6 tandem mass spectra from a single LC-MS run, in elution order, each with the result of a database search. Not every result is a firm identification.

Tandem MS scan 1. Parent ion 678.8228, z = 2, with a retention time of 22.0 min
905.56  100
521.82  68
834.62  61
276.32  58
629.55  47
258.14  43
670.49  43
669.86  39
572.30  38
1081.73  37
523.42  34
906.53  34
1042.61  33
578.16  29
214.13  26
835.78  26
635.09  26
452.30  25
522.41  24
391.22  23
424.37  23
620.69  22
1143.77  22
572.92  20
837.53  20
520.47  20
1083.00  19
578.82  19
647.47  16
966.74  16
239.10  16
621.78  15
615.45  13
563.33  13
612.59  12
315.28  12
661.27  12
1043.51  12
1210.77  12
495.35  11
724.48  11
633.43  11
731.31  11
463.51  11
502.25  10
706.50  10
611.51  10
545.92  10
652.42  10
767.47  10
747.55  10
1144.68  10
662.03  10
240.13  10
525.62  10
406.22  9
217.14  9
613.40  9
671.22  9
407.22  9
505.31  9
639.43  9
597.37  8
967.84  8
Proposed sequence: VNTHASNLEDEK
P(correct): 99%
Intensity explained: 65%; Bonds covered: 11 of 11
Interpreted peaks: y2 276.32 | y3 391.22 | y4 520.47 | y5 633.43 | y6 747.55 | y7 834.62 | y8 905.56 | y9 1042.61 | y9 2+ 521.82 | y10 1143.77 | y10 2+ 572.30 | y11 2+ 629.55 | b2 214.13 | b3 315.28 | b4 452.30 | b5 523.42 | b7 724.48 | b8 837.53 | b9 966.74 | b10 1081.73 | b11 1210.77 | y4-H2O 502.25 | y5-H2O 615.45 | b5-H2O 505.31 | b7-H2O 706.50 | a4 424.37 | a5 495.35 | parent-H2O 2+ 669.86 | y7 13C 835.78 | y8 13C 906.53 | b9 13C 967.84 | y9 13C 1043.51 | y10 13C 1144.68

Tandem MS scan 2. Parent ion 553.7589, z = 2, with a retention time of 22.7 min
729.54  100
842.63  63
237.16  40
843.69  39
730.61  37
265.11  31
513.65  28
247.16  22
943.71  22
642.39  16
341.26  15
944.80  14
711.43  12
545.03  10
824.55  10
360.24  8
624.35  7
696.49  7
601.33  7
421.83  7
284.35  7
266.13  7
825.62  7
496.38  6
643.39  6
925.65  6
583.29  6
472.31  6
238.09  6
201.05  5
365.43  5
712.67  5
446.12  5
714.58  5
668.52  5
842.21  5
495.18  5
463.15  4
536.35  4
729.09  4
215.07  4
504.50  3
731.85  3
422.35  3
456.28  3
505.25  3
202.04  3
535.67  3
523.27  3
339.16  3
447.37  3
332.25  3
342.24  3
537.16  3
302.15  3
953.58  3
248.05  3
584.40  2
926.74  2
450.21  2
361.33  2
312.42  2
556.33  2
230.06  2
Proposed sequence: YTISEGDGHK
P(correct): 99%
Intensity explained: 74%; Bonds covered: 8 of 9
Interpreted peaks: y2 284.35 | y3 341.26 | y4 456.28 | y5 513.65 | y6 642.39 | y7 729.54 | y8 842.63 | y9 943.71 | b2 265.11 | y5-NH3 496.38 | y7-H2O 711.43 | y8-H2O 824.55 | y9-H2O 925.65 | b2-H2O 247.16 | b3-H2O 360.24 | a2 237.16 | parent-H2O 2+ 545.03 | b3-H2O 13C 361.33 | y6 13C 643.39 | y7 13C 730.61 | y8 13C 843.69 | y9 13C 944.80

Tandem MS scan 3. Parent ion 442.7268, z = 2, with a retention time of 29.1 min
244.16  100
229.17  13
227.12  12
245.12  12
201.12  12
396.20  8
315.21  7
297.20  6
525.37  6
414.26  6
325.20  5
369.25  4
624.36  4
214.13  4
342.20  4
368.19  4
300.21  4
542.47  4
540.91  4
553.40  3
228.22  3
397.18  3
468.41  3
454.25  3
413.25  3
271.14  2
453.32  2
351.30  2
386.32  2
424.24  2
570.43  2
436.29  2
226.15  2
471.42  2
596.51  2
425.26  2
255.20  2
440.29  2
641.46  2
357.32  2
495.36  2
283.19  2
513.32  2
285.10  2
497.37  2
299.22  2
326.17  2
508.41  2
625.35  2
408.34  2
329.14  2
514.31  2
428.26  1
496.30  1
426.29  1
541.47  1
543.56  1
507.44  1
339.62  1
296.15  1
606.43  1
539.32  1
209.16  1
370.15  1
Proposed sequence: SGVPDGQPK
P(correct): 80%
Interpreted peaks: y2-NH3 or b3-NH3 227.12 | y2 or b3 244.16

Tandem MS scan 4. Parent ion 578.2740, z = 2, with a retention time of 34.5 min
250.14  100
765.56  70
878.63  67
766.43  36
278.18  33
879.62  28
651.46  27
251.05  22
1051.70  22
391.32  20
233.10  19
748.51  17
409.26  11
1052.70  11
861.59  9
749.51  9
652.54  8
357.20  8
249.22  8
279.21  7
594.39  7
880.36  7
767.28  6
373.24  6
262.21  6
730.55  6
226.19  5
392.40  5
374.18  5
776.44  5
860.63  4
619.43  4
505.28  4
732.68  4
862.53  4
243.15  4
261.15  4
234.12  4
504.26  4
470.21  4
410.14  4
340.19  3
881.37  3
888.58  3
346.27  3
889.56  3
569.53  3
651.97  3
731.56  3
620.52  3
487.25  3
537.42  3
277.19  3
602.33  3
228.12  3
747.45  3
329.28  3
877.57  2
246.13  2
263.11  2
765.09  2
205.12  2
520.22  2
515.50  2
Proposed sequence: NYINGGQFDK
P(correct): 99%
Intensity explained: 69%; Bonds covered: 7 of 9
Interpreted peaks: y2 262.21 | y3 409.26 | y4 537.42 | y5 594.39 | y6 651.46 | y7 765.56 | y8 878.63 | b2 278.18 | b3 391.32 | b4 505.28 | b6 619.43 | y7-NH3 748.51 | y8-NH3 861.59 | b2-NH3 261.15 | b3-H2O 373.24 | b4-H2O 487.25 | b6-NH3 602.33 | b8-NH3 877.57 | a2 250.14 | b3 13C 392.40 | y3 13C 410.14 | y7-NH3 13C 749.51 | y7 13C 766.43 | y8-NH3 13C 862.53 | y8 13C 879.62

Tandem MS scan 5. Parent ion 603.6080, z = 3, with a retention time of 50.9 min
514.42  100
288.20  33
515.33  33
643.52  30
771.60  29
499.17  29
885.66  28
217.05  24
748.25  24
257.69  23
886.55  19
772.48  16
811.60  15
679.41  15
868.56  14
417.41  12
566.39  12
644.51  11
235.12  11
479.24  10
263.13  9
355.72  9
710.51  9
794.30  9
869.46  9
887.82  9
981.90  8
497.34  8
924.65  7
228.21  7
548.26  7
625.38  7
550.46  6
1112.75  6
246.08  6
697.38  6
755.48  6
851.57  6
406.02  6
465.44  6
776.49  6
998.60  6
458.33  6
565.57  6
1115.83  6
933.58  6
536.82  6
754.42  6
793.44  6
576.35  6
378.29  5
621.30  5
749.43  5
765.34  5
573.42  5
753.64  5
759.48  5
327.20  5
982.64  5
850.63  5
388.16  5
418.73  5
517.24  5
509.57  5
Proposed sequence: TDFDSMNLNQEPEIR
P(correct): 99%
Intensity explained: 58%; Bonds covered: 11 of 14
Interpreted peaks: y2 288.20 | y3 417.41 | y4 514.42 | y5 643.52 | y6 771.60 | y7 885.66 | y8 998.60 | y9 1112.75 | b2 217.05 | b4 479.24 | b5 566.39 | b6 697.38 | b7 811.60 | b8 924.65 | y6-H2O 753.64 | y7-NH3 868.56 | b6-H2O 679.41 | b7-H2O 793.44 | y4 13C 515.33 | y5 13C 644.51 | y6 13C 772.48 | y7-NH3 13C 869.46 | y7 13C 886.55

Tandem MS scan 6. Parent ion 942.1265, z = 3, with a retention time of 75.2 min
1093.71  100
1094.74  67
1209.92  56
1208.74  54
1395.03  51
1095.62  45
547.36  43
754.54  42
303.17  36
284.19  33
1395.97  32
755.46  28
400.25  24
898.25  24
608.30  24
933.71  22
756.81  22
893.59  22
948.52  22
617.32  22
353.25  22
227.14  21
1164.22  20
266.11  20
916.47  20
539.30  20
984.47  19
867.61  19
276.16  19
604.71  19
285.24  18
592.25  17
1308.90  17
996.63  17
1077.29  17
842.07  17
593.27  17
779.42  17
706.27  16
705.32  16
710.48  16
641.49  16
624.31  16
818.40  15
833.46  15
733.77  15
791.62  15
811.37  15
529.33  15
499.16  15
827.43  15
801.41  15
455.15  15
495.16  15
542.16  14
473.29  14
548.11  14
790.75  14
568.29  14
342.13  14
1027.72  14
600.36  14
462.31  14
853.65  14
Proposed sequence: (+42.01)-MEPVSSWGNTSLVSVDPEIHDLIEK
P(correct): 99%
Intensity explained: 37%; Bonds covered: 11 of 24
Interpreted peaks: y2 276.16 | y5 617.32 | y6 754.54 | y7 867.61 | y8 996.63 | y9 1093.71 | y9 2+ 547.36 | y10 1208.74 | y16 2+ 898.25 | b2 303.17 | b3 400.25 | b8 916.47 | b5-H2O 568.29 | b22-H2O 2+ 1209.92 | y9 13C 1094.74

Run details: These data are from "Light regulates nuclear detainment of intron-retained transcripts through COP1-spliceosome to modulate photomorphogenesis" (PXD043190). The sample is from Arabidopsis thaliana. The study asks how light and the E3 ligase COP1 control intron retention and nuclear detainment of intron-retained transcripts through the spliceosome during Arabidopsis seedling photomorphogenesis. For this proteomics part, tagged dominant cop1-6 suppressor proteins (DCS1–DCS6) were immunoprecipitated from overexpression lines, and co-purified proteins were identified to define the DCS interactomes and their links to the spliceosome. The protease here was trypsin. MS/MS on Orbitrap Fusion, fragmentation by HCD. Expect fragment mass errors of up to 0.5 m/z.